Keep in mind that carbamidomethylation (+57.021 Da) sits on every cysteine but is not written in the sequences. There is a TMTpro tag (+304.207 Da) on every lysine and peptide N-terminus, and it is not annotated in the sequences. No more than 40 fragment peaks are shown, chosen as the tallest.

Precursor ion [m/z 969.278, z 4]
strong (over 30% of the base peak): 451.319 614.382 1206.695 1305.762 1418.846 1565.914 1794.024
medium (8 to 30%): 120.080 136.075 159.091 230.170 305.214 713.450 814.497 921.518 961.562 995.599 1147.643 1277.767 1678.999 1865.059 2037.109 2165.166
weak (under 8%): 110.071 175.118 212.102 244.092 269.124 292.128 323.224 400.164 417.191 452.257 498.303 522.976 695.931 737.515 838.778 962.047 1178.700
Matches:
- KEEPNVLFLDAGDQYQGTIWFTVYK (very strong)
PTMs: only the fixed ones
Annotated peaks:
y1	451.319
y2	614.382
y3	713.450
y4	814.497
y5	961.562
y6	1147.643
b1	737.515
b3	995.599
b3²⁺	498.303
b5	1206.695
b6	1305.762
b7	1418.846
b8	1565.914
b9	1678.999
b10	1794.024
b11	1865.059
b13	2037.109
b14	2165.166
a5	1178.700
a6	1277.767
internal PN	212.102
internal DQ	244.092
internal QY	292.128
Imm-F	120.080
Imm-Y	136.075
Imm-W	159.091
whole tag	305.214

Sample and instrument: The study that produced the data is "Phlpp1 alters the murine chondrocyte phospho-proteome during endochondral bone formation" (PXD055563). The sample originates from Mus musculus. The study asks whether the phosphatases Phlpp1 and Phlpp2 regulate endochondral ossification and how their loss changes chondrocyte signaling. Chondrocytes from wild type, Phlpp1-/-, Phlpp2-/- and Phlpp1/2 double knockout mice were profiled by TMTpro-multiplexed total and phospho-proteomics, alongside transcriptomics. Sample details: material: chondrocytes; extract: total protein (unenriched); fraction: 11. Digested with trypsin. Note that the instrument was Orbitrap Fusion Lumos.